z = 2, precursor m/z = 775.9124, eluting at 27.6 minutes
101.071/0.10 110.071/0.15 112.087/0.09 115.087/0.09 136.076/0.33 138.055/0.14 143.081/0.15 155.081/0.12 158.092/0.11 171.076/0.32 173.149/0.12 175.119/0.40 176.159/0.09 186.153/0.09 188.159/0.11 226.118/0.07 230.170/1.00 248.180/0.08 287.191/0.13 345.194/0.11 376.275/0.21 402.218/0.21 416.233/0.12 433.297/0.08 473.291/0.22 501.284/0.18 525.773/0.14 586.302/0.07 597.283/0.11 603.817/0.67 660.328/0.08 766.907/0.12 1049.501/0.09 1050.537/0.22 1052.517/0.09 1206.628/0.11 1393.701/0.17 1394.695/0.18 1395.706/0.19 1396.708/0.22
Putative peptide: (+229.16)-DGVPGGPGETGK(+229.16) plus a sodium ion in place of a proton (+21.982 Da), site not determined
Confidence: low
Competing matches: n/a
Observed mass: 1549.810 Da
Explained peaks: tag ion 230.170 | b1 345.194 | y1 376.275 | b2 402.218 | y2 433.297 | a3 473.291 | b3 501.284 | y9(2+) 525.773 | y11(2+) 603.817 | precursor-H2O(2+) 766.907 | y9 1050.537 | y11 1206.628

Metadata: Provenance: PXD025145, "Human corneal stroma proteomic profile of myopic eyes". The sample comes from Homo sapiens. Recorded for this sample: run type: fraction series; material: corneal stroma tissue (surgical lenticule); clinical group: myopia; tmt channels: low myopia (3 pools) and high myopia (3 pools); fraction: fraction 2. Enzymatic digestion was performed using trypsin. Which instrument and fragmentation? Q Exactive and HCD.